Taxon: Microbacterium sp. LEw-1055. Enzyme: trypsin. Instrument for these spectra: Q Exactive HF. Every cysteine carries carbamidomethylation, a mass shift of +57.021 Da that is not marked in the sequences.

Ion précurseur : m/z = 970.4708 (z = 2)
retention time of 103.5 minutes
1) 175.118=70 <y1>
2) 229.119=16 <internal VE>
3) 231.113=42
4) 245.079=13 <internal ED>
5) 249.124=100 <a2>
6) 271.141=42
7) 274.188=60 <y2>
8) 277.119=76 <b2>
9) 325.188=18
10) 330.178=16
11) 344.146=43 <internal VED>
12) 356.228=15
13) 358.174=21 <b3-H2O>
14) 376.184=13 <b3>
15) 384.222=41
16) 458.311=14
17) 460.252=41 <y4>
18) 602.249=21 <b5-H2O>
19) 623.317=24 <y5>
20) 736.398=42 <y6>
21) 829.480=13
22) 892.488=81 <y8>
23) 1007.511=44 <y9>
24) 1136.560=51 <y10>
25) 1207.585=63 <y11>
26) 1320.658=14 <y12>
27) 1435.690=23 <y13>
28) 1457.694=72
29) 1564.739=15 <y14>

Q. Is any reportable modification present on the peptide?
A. No.

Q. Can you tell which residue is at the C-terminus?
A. Arginine, R.

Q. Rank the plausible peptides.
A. EFVEDLAEDGVIYGEVR, near certain

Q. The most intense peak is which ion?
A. What appears at m/z 249.124 is a2, namely the first 2 residues (EF), charge 1+, minus CO.

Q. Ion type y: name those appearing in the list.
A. y1, y2, y4, y5, y6, y8, y9, y10, y11, y12, y13 and y14.

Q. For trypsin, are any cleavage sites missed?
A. It has none.